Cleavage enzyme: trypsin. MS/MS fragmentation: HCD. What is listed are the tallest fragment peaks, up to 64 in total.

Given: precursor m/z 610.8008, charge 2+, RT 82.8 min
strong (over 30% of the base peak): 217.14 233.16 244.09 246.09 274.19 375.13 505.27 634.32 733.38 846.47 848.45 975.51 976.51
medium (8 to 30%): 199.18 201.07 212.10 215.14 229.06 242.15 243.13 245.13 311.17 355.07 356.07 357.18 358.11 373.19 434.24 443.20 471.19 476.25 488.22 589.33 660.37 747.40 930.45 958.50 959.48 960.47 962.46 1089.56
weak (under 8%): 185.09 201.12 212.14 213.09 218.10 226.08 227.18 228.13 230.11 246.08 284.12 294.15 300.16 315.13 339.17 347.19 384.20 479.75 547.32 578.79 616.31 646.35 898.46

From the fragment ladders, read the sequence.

Precursor m/z 610.8008 at 2+ works out to 1219.587 Da neutral mass.

From the C-terminus, the y series, with water plus one proton (19.018) as its origin:
y ion 434.24: +415.22 = unidentified residues
y ion 505.27: +71.03 = A
y ion 634.32: +129.05 = E
y ion 733.38: +99.06 = V
y ion 846.47: +113.09 = L/I
y ion 975.51: +129.04 = E
y ion 1089.56: +114.05 = N
From the last y ion to the intact peptide (MH+): 131.03 = M

b series | from N-terminus | start H+ (1.007):
b2 246.09: +245.08 = maybe M + N; order not shown
b3 375.13: +129.04 = E
b4 488.22: +113.09 = L/I

Partial sequence: MNELVEA<gap 415.22>. Any L could be I.

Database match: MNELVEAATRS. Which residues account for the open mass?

415.22: ATRS, 415.218 by calculation
Peptide mass: 1219.587 Da (calculated).

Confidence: 99%
Peak labels:
- 434.24: y4
- 505.27: y5
- 634.32: y6
- 733.38: y7
- 846.47: y8
- 975.51: y9
- 1089.56: y10
- 246.09: b2
- 375.13: b3
- 488.22: b4
- 616.31: y6-H2O
- 229.06: b2-NH3
- 358.11: b3-NH3
- 471.19: b4-NH3
- 218.10: a2
- 215.14: internal EL-CO
- 226.08: internal NE-H2O
- 243.13: internal EL
- 244.09: internal NE
- 300.16: internal VEA
- 339.17: internal NEL-H2O
- 357.18: internal NEL
Likely also present: MLQTSAISDVR, charge 2, m/z 610.82; its peaks: b2 245.13, y2 274.19, b3 373.19, y4 476.25, y5 589.33, y6 660.37, y7 747.40, y8 848.45, y9 976.51